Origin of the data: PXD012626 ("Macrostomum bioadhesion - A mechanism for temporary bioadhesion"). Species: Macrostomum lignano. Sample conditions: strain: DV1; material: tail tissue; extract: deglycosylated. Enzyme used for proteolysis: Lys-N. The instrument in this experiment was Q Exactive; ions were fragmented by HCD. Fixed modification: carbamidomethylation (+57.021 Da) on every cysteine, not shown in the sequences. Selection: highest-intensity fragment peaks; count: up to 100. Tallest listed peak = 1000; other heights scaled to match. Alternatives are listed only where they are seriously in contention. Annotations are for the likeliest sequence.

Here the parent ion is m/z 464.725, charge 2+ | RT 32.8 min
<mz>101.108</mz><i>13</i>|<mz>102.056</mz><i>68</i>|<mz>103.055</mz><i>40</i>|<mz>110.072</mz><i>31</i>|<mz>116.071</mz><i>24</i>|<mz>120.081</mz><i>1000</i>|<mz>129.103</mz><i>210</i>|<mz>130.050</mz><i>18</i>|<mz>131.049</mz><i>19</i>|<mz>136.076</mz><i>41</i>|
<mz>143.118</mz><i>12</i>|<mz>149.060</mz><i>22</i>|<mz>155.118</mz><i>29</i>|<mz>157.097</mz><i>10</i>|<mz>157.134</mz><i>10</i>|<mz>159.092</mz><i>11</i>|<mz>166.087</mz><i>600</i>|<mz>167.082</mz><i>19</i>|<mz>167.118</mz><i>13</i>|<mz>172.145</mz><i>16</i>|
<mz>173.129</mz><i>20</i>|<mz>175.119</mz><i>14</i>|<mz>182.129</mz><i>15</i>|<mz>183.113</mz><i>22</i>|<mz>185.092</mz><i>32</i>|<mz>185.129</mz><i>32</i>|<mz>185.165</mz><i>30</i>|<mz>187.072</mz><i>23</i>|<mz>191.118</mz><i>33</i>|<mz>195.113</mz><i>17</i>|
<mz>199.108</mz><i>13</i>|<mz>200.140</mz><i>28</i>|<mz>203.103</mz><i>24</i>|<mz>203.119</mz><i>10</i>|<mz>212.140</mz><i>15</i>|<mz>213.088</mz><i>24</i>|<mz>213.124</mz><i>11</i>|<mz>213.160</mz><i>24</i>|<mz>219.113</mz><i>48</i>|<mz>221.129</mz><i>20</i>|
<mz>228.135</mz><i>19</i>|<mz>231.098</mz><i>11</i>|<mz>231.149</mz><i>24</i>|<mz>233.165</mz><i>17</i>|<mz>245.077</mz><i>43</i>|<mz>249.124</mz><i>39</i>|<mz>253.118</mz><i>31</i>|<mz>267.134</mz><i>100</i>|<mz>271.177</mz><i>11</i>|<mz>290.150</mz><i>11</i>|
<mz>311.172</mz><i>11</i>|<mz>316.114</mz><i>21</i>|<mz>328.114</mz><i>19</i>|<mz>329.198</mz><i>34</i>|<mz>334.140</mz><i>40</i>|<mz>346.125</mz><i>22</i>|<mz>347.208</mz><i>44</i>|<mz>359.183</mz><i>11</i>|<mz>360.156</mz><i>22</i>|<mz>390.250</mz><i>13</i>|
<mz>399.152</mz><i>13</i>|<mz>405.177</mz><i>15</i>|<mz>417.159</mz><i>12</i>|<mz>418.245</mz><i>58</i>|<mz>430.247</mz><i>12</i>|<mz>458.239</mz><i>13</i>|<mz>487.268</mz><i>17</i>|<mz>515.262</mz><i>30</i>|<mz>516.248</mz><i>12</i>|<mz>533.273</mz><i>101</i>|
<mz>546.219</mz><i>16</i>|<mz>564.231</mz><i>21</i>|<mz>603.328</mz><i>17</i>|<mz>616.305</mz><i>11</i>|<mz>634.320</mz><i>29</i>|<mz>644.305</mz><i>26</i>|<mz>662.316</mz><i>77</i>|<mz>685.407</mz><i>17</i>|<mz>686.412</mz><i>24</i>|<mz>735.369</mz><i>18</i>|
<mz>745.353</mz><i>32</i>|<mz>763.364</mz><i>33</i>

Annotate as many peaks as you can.
ion	m/z
y1	166.09
y2	267.13
b2	200.14
b3	347.21
b4	418.25
b5	533.27
b6	662.32
b7	763.36
y2-H2O	249.12
y5-H2O	564.23
b2-H2O	182.13
b2-NH3	183.11
b3-H2O	329.20
b5-H2O	515.26
b5-NH3	516.25
b6-H2O	644.31
b7-H2O	745.35
a1	101.11
a2	172.15
a4	390.25
a6	634.32
a7	735.37
int. AD	187.07
int. AF-CO	191.12
int. ET-CO	203.10
int. ET-H2O	213.09
int. AF	219.11
int. ET	231.10
int. DE	245.08
int. AFA	290.15
int. ADE	316.11
int. DET-H2O	328.11
int. FAD	334.14
int. DET	346.13
int. AFAD	405.18
int. ADET	417.16
immonium E	102.06
immonium F	120.08

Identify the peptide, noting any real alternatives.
{"KAFADETF": "secure, 99%"}

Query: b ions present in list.
b2, b3, b4, b5, b6 and b7.

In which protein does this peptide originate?
Calreticulin (BOX15_Mlig004264g3, A0A267FN87), residues 339 to 346; the same sequence is also encoded elsewhere (other genes: 1).

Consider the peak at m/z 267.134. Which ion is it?
m/z 267.134 is due to y2, that is, the last 2 residues (TF), charge 1+.